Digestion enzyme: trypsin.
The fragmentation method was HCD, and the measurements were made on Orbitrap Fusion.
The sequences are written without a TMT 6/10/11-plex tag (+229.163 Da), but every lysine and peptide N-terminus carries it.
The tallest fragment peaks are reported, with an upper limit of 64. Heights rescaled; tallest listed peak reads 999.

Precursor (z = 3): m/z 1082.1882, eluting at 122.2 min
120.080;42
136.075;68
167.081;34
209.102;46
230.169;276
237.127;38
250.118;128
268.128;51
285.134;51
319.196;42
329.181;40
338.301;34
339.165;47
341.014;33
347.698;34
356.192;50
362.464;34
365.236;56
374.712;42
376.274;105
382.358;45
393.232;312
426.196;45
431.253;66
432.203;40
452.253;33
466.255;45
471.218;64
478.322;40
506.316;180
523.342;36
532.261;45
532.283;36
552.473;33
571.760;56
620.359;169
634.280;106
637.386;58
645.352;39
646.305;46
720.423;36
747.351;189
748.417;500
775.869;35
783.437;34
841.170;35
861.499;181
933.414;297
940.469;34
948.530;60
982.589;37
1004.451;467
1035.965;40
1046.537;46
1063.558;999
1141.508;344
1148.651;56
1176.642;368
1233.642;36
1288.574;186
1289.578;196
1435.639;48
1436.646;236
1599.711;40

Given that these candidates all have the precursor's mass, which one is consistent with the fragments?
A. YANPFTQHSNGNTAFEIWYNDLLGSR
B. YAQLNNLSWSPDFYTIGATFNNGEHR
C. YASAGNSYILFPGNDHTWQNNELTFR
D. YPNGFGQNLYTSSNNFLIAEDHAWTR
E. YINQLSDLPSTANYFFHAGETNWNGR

The answer is YINQLSDLPSTANYFFHAGETNWNGR, option E.

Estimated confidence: almost certain, 99%
Peak identities: immonium F (120.080), immonium Y (136.075), int HA (209.102), intact tag (230.169), int FH (285.134), int QLS (329.181), int INQ (356.192), a(1)+ (365.236), b(1)+ (393.232), int FFH (432.203), int PSTAN (471.218), a(2)+ (478.322), b(2)+ (506.316), y(4)+ (532.261), b(3)+ (620.359), int PSTANY (634.280), y(5)+ (646.305), a(4)+ (720.423), y(6)+ (747.351), b(4)+ (748.417), b(5)+ (861.499), y(8)+ (933.414), b(6)+ (948.530), y(9)+ (1004.451), b(7)-NH3+ (1046.537), b(7)+ (1063.558), y(10)+ (1141.508), a(8)+ (1148.651), b(8)+ (1176.642), y(11)+ (1288.574), y(11)+ isotope (1289.578), y(12)+ (1435.639)